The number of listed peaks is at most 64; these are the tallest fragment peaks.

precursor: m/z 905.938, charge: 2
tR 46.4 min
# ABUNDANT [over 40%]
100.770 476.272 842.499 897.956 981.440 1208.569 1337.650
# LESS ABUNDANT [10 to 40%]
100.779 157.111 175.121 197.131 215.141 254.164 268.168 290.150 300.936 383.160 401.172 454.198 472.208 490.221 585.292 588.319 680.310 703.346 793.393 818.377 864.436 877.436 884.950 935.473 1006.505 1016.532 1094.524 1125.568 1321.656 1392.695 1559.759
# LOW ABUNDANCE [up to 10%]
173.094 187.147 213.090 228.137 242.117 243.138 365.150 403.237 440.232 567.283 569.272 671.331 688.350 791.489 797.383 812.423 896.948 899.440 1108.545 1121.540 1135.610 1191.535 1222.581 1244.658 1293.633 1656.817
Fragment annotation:
y8 981.440
y10 1208.569
y9 1094.524
y11 1321.656
y1 175.121
y7 818.377
y5 588.319
b5-H2O 472.208
y6 703.346
y12 1392.695
y2 290.150
y1-H2O 157.111
b4-H2O 401.172
b6-H2O 585.292
b5 490.221
b2-H2O 213.090
y3 403.237
y10-NH3 1191.535
b8-H2O 812.423
Interpretation: ETSTALNLYDDGQIDR
Confidence: 0.99
Mods: none; Elemental formula: C75H119N21O31; Calculated mass: 1809.8381 Da; Share of listed intensity explained: 35%; Bond coverage: 11 of 15; Protein: Peptide ABC transporter substrate-binding protein (RAK27_15785, A0AAW9K989); Residues: 266-281

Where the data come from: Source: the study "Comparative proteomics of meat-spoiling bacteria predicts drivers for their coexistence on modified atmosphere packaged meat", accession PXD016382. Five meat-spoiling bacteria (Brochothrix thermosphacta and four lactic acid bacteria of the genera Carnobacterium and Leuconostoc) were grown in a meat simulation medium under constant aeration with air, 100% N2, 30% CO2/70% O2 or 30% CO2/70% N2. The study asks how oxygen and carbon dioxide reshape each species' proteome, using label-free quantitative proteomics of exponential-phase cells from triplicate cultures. Experimental condition: material: bacterial cells; medium: meat simulation medium; time: exponential growth phase. Protease: trypsin. Precursors were fragmented using HCD; instrument: Q Exactive HF-X.